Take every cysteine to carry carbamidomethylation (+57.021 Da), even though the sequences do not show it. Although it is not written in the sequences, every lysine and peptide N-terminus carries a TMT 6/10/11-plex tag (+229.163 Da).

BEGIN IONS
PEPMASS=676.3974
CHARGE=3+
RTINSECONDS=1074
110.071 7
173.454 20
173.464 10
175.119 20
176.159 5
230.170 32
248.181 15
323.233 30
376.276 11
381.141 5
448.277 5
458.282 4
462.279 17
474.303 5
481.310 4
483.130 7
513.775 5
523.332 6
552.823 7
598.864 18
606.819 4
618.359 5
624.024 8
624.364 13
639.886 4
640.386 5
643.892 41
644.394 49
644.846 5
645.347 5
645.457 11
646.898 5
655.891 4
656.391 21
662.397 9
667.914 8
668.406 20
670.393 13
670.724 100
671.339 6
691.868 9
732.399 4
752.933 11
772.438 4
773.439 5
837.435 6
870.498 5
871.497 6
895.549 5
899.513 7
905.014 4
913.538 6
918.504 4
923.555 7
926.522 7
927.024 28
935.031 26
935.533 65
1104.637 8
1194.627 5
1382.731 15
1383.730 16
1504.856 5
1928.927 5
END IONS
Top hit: HRPELIEYDKLR (secure, 99%)
PTMs: only the fixed ones | Error: -1.3 ppm | Backbone bonds with an ion: 6 of 11 | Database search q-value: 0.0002 | Residues whose order the peaks leave open: H1-R2, P3-E4, L5-E7, Y8-D9
Peak identities: imm(H) = 110.071, y1 = 175.119, whole tag = 230.170, y3^2+ = 323.233, y5^2+ = 462.279, b2 = 523.332, b7^2+ = 552.823, y8^2+ = 639.886, y8^2+ isotope = 640.386, y3 = 645.457, p-H2O^3+ = 670.393, p-NH3^3+ = 670.724, b9^2+ = 691.868, b4-NH3 = 732.399, y10^2+ = 752.933, b10^2+ = 870.498, y5 = 923.555, b7 = 1104.637, b9 = 1382.731, b9 isotope = 1383.730, y10 = 1504.856

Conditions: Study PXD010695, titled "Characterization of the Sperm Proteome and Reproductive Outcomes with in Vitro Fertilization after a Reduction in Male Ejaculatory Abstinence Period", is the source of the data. Sample source (organism): Homo sapiens. Digestion was done with trypsin. Instrument used: Orbitrap Fusion. Fragmentation used: HCD.